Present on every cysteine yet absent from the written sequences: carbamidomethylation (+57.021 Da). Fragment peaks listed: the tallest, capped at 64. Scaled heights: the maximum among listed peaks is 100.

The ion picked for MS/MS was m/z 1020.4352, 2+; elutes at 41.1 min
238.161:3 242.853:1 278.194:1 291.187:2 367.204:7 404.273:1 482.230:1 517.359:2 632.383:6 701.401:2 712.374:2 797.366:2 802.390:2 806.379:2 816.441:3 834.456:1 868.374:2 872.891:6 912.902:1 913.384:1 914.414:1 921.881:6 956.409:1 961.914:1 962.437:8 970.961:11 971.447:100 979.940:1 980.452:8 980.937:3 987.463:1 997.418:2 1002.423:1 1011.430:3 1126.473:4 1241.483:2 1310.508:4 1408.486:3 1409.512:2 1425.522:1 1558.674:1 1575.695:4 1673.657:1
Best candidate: R[Label:13C(6)]QLLDS[Phospho]DEEQEEDEGR[Label:13C(6)]
Certainty: almost certain
Mods: a heavy SILAC label on R1, phosphorylation on S6 and a heavy SILAC label on R16; Molecular formula: C64[13C]12H123N24O39P; Precursor error: +1.9 ppm; Share of listed intensity explained: 66%; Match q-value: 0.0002; Protein match: Protein timeless homolog (TIMELESS, Q9UNS1); Neutral mass: 2038.856 Da; Order taken from the database: R1-Q2, Q10-E12, G15-R16
Marked peaks: 238.161 = y2, 367.204 = y3, 482.230 = y4, 868.374 = y7, 997.418 = y8, 1241.483 = y10, 1408.486 = y11, 291.187 = b2, 404.273 = b3, 517.359 = b4, 632.383 = b5, 914.414 = b7, 1673.657 = b13, 1310.508 = y11-98, 701.401 = b6-98, 1575.695 = b13-98, 971.447 = p-98^2, 1011.430 = p-18^2

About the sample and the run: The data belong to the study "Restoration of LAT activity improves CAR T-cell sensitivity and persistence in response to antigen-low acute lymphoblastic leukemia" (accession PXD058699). Organism(s): Homo sapiens. The sample: strain: Jurkat (CD22BBz CAR clone) co-incubated with NALM6; material: cells; time: 15 min co-incubation; extract: phosphopeptides (TiO2 and Fe-NTA enrichment); fraction: high pH fraction 6. Digestion: trypsin. Tandem mass spectra were obtained on Q Exactive HF-X by means of HCD fragmentation.